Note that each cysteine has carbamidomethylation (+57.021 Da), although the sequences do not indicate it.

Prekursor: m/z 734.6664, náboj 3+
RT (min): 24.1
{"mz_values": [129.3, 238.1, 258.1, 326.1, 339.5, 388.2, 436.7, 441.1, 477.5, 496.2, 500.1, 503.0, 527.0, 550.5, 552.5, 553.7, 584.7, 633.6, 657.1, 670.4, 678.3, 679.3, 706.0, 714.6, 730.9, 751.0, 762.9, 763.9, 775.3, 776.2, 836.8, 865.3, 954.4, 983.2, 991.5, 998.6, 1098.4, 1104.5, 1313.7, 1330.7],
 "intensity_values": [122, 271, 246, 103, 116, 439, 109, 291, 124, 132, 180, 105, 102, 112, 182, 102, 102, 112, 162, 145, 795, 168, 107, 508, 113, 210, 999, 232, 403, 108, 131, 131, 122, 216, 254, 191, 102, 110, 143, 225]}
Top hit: [+43.0058]-GHPNNDPPPELNDENSEKR, 35% or anything else, 65%
Precursor neutral mass: 2200.977 Da
Explained peaks: [(762.9, "y13²⁺"), (678.3, "b6"), (714.6, "y12²⁺"), (388.2, "b7²⁺"), (775.3, "b7"), (238.1, "b2"), (991.5, "y8"), (1330.7, "y11"), (983.2, "y17²⁺"), (679.3, "b6 13C"), (1313.7, "y11-NH3"), (496.2, "y8²⁺"), (339.5, "b6²⁺"), (1104.5, "y9"), (436.7, "b8²⁺"), (776.2, "b7 13C"), (1098.4, "b10")]

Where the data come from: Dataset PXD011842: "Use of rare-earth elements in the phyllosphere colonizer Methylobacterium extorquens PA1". Sample organism: Methylorubrum extorquens PA1. Experimental condition: strain: PA1; material: bacterial cells. The proteins were cleaved with trypsin. The instrument was Orbitrap Fusion, and the fragmentation method was HCD. Fragment m/z values are accurate only to about 0.5.